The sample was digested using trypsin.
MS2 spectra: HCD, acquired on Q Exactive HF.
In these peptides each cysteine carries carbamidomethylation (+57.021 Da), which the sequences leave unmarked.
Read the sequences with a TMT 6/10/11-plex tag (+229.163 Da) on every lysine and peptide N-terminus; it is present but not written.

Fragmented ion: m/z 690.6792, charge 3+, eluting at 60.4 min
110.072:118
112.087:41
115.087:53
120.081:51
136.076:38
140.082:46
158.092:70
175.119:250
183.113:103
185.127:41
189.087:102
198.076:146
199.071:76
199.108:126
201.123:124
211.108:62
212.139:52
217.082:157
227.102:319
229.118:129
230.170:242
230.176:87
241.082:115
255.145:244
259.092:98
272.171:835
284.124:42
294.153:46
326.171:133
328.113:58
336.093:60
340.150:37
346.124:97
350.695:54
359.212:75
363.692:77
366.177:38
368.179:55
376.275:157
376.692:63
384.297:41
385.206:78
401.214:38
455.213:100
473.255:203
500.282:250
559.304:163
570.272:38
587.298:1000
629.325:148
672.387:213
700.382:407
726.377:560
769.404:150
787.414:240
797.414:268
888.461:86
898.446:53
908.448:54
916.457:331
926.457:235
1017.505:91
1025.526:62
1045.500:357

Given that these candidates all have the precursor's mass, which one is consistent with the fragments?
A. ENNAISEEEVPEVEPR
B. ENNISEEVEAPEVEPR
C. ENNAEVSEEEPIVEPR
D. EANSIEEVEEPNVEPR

Answer: B

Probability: 0.99
Ions assigned: y1 +R 175.119, y2 +P 272.171, y3 +E 401.214, y4 +V 500.282, y5 +E 629.325, y6 +P 726.377, y6(2+) 363.692, y7 +A 797.414, y8 +E 926.457, y9 +V 1025.526, b1 +E 359.212, b2 +N 473.255, b3 +N 587.298, b4 +I 700.382, b5 +S 787.414, b6 +E 916.457, b7 +E 1045.500, y1-NH3 158.092, y2-NH3 255.145, y8-H2O 908.448, b3-NH3 570.272, b5-H2O 769.404, b6-H2O 898.446, a3 559.304, a4 672.387, a6 888.461, a7 1017.505, internal IS-H2O 183.113, internal SE-CO 189.087, internal SE-H2O 199.071, internal PE-CO 199.108, internal IS 201.123, internal EV-H2O 211.108, internal SE 217.082, internal PE 227.102, internal EV 229.118, internal EE-H2O 241.082, internal EE 259.092, internal PEV 326.171, internal SEE-H2O 328.113, internal SEE 346.124, internal PEVE 455.213, imm(R-NH3) 112.087, intact tag 230.170